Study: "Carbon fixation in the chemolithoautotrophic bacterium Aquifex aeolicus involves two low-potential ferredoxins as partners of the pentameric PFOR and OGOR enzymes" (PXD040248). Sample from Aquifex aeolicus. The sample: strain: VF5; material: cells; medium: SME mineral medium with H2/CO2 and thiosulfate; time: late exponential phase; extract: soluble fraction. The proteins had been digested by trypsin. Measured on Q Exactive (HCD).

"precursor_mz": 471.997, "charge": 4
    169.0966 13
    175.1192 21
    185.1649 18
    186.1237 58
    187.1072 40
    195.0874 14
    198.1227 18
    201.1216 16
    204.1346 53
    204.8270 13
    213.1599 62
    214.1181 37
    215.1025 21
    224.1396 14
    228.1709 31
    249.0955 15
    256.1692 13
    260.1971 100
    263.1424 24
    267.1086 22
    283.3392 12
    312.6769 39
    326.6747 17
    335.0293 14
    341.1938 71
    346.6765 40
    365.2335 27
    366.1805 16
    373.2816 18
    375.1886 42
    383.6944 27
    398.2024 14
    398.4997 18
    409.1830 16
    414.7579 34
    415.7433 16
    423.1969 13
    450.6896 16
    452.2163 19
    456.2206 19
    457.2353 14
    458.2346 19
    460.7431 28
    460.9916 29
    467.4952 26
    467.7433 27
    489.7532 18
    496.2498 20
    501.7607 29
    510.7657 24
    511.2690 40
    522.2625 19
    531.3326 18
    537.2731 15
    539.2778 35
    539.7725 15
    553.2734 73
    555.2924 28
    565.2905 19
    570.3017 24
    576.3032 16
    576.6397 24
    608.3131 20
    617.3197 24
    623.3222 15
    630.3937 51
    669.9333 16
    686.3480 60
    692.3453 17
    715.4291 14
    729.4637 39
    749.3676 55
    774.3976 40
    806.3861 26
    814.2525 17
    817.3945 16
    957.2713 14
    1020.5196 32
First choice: [Carbamidomethyl]-TKEHVNVGTIGHVDHGK [possible]; TKE[Carbamidomethyl]HVNVGTIGHVDHGK [unlikely]; TKEH[Carbamidomethyl]VNVGTIGHVDHGK [unlikely]; TK[Carbamidomethyl]EHVNVGTIGHVDHGK [unlikely]
The site of the modification is ambiguous.
Protein: Elongation factor Tu (tufA, O66429)
Protein positions: 9-25
Organism: Aquifex aeolicus
Neutral mass: 1883.959 Da
Peaks accounted for (top candidate): {"y2-H2O": 186.1237, "y2-NH3": 187.1072, "y2": 204.1346, "b5²⁺": 326.6747, "y3": 341.1938, "y6²⁺": 346.6765, "y7-H2O²⁺": 366.1805, "y7²⁺": 375.1886, "b6²⁺": 383.6944, "b3-H2O": 398.2024, "internal GHVD": 409.1830, "y4": 456.2206, "precursor-H2O⁴⁺": 467.4952, "precursor-NH3⁴⁺": 467.7433, "y10-H2O²⁺": 501.7607, "y10²⁺": 510.7657, "y5-H2O": 537.2731, "b4": 553.2734, "y5": 555.2924, "y16³⁺": 576.3032, "y16³⁺+i": 576.6397, "y12-H2O²⁺": 608.3131, "y12²⁺": 617.3197, "y6": 692.3453, "y7": 749.3676, "y10": 1020.5196}